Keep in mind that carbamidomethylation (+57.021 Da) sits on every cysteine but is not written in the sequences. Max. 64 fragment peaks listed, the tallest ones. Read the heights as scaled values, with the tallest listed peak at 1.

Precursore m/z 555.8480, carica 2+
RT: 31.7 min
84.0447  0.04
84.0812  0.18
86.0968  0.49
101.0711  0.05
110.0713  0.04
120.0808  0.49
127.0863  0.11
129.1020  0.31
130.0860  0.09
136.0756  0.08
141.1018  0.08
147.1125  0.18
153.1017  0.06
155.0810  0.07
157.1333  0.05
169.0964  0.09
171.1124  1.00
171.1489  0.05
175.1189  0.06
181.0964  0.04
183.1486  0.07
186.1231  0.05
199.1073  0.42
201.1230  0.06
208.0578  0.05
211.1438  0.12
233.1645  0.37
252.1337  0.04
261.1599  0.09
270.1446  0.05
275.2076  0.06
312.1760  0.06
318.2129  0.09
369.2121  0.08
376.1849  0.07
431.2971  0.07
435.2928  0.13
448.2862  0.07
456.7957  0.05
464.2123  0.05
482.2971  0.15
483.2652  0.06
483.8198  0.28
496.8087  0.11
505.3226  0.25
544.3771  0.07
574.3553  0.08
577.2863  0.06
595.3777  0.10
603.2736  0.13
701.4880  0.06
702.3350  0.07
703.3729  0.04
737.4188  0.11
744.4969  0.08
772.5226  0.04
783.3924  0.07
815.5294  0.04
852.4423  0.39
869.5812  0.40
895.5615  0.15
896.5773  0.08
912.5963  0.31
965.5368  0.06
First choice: TPPATVLIK[Carbamyl]K
Match confidence: 90%
Alternative assignments: none in contention
Error: +0.5 ppm | Intensity explained: 47% | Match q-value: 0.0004 | Order taken from the database: T5-V6
Fragment annotation: immonium K-NH3 (84.0812), immonium L/I (86.0968), y1-H2O (129.1020), y1-NH3 (130.0860), y1 (147.1125), a2 (171.1124), b2-H2O (181.0964), b2 (199.1073), int(PAT-H2O) (252.1337), int(PAT) (270.1446), y2 (318.2129), int(PATV) (369.2121), y3 (431.2971), y8-NH3^2+ (448.2862), y8^2+ (456.7957), int(PATVL) (482.2971), y9-NH3^2+ (496.8087), y9^2+ (505.3226), y4 (544.3771), int(PATVLI) (595.3777), y6 (744.4969), y7 (815.5294), y8-NH3 (895.5615)

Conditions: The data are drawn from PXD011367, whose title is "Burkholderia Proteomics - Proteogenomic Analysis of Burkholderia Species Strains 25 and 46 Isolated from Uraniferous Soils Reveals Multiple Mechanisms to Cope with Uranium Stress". The sample originates from Burkholderia sp. H5.7(2011). Sample details: strain: SRS-46; genome: SAMN08567954; material: cells; treatment: uranyl nitrate; dose: 1000 µM uranium; time: 1 day; medium: 4 M medium with 0.04% yeast extract. The digesting enzyme was trypsin. Mass spectrometer used: Q Exactive.